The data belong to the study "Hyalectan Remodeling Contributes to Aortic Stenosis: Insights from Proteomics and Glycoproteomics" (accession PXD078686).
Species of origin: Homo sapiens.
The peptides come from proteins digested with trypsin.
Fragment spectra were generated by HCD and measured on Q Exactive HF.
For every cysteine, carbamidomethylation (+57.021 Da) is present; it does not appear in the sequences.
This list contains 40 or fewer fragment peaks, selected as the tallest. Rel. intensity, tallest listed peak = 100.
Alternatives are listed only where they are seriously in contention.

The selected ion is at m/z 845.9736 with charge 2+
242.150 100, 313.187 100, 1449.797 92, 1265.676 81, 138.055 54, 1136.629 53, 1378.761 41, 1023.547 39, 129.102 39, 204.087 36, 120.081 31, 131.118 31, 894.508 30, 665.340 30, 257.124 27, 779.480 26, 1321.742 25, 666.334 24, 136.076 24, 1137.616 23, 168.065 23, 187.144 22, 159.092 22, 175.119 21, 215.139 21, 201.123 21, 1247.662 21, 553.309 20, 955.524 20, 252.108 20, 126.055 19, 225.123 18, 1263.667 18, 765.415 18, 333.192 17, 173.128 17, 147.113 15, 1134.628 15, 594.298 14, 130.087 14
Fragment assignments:
| m/z | ion |
|---|---|
| 129.10 | y1-H2O+ |
| 130.09 | y1-NH3+ |
| 136.08 | imm Y |
| 147.11 | y1+ |
| 225.12 | b2-NH3+ |
| 242.15 | b2+ |
| 313.19 | b3+ |
| 553.31 | y4+ |
| 779.48 | y6+ |
| 894.51 | y7+ |
| 1023.55 | y8+ |
| 1136.63 | y9+ |
| 1247.66 | y10-H2O+ |
| 1265.68 | y10+ |
| 1378.76 | y11+ |
| 1449.80 | y12+ |
Peptide call: IQAIELEDLLRYSK [near certain, 99%]
Mods: none
Molecular formula: C76H127N19O24
Error: +1.5 ppm
Intensity explained: 56%
Backbone bonds with an ion: 9 of 13
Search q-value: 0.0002
Protein's organism: Homo sapiens